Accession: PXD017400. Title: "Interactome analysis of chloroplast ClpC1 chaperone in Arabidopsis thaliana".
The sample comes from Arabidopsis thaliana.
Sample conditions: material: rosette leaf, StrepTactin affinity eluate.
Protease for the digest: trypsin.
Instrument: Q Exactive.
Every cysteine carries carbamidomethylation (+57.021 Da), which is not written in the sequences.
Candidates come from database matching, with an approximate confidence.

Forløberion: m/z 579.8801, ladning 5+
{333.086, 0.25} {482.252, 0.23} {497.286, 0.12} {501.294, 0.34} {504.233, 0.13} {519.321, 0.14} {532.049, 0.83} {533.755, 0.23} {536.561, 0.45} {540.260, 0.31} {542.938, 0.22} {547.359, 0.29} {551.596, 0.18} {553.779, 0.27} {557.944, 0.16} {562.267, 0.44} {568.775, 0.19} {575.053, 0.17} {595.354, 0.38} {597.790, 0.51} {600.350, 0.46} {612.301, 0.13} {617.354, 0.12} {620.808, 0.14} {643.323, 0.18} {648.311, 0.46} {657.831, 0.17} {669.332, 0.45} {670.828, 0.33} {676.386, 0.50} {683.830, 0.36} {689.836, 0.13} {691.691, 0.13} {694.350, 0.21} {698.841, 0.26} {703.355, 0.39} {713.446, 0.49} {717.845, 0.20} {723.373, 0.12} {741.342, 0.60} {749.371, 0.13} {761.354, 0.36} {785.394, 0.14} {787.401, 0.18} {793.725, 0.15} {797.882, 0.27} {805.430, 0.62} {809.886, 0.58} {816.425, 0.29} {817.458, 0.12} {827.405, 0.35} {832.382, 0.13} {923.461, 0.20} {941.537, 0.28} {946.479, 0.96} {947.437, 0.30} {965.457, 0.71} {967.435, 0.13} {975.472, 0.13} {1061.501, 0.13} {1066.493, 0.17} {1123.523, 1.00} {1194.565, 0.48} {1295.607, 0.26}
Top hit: SQAETGEIKGHYLN(deam)ATAGTCEEMIKR
Confidence in the match: 45%
Alternative assignments: SQAETGEIKGHYLN(deam)ATAGTCEEMLKR [45%]
Mass alone cannot separate the I and L versions.
Measured neutral mass: 2894.364 Da
Matched peaks, assuming the first: 1123.523 (y9), 965.457 (y7), 805.430 (y6), 741.342 (y13^2+), 597.790 (y10^2+), 676.386 (y5), 1194.565 (y10), 648.311 (y11^2+), 562.267 (y9^2+), 683.830 (y12^2+), 827.405 (y22^3+), 947.437 (y7-H2O), 797.882 (y14^2+), 1295.607 (y11), 698.841 (b13-H2O^2+), 533.755 (y8^2+), 787.401 (y6-H2O), 1066.493 (y8), 793.725 (y21^3+), 967.435 (y17-H2O^2+)